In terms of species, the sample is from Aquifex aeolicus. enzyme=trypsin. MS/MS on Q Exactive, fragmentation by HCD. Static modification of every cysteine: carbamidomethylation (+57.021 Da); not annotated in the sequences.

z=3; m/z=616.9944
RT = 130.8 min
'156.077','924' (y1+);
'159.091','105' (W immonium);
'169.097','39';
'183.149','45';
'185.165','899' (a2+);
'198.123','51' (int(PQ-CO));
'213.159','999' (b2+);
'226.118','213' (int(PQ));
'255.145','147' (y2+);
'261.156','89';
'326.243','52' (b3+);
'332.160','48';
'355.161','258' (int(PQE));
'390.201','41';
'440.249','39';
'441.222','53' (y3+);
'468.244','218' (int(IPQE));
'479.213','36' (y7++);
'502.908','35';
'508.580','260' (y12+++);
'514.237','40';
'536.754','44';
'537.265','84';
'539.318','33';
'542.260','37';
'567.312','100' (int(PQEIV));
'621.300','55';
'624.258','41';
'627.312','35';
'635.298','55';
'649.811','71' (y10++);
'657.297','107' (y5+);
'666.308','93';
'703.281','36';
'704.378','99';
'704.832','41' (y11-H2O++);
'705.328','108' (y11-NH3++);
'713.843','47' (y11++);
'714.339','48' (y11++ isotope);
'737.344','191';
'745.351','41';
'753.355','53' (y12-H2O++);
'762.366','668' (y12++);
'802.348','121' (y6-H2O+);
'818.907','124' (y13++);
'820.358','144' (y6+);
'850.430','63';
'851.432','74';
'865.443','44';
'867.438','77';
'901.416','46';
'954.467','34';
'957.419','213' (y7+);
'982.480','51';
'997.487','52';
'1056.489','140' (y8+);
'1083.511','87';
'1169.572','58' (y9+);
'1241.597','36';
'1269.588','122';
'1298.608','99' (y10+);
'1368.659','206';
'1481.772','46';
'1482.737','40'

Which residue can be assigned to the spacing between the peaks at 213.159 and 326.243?
Delta = 113.084; match: leucine or isoleucine (L/I) (residue mass 113.084).

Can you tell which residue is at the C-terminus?
Histidine (H)

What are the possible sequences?
IVIPQEIVHYSEWVH - 0.99